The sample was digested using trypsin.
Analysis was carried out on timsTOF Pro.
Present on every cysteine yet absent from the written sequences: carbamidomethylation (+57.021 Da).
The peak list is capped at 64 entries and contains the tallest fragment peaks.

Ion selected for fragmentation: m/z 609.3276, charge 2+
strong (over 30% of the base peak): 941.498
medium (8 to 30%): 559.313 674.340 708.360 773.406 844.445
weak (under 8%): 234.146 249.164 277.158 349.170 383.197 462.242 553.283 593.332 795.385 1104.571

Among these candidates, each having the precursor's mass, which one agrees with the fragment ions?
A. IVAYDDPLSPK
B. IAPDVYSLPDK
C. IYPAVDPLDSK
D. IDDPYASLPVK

Best fit: C

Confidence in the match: confident
Marked peaks:
| m/z | ion |
|---|---|
| 234.146 | y2 |
| 249.164 | a2 |
| 277.158 | b2 |
| 349.170 | y3 |
| 383.197 | internal PAVD |
| 462.242 | y9-H2O++ |
| 559.313 | y5 |
| 593.332 | internal PAVDPL |
| 674.340 | y6 |
| 773.406 | y7 |
| 844.445 | y8 |
| 941.498 | y9 |
| 1104.571 | y10 |